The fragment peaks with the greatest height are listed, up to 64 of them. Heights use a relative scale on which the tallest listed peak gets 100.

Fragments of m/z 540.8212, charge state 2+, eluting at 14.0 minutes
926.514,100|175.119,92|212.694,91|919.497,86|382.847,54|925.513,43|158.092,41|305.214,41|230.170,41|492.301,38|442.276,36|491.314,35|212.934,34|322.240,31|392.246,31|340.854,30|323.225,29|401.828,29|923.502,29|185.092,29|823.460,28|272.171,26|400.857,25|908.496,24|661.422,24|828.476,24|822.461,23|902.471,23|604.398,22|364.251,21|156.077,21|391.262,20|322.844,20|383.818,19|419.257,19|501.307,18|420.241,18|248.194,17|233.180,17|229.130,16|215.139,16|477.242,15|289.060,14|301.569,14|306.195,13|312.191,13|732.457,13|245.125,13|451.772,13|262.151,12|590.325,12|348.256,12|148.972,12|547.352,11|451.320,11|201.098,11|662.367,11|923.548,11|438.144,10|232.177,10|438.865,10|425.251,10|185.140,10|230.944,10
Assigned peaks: 175.119 is y_1+, 262.151 is y_2+, 477.242 is y_4+, 590.325 is y_5+, 392.246 is b_1+, 491.314 is b_2+, 604.398 is b_3+, 732.457 is b_4+, 158.092 is y_1-NH3+, 245.125 is y_2-NH3+, 364.251 is a_1+, 305.214 is whole tag
Best hit: [+304.2071]-SVIQSSR
Estimated confidence: confident
Also possible: -
PTMs: a TMTpro tag on the N-terminus; Monoisotopic mass: 1079.6260 Da; Precursor mass error: +1.7 ppm; Explained intensity: 21%; Backbone bonds with an ion: 6 of 6; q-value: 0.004; Protein: Sterile alpha motif domain containing 9 like (Samd9l, A0A8I6AKY8); Protein positions: 616-622; Organism: Rattus norvegicus; Observed mass: 1079.628 Da; Stretches of unproven order: none

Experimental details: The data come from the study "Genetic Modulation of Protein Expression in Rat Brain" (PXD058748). Sample source (organism): Rattus norvegicus. Recorded for this sample: material: whole brain. The proteins were cleaved with trypsin. Instrument = Orbitrap Fusion; fragmentation = HCD.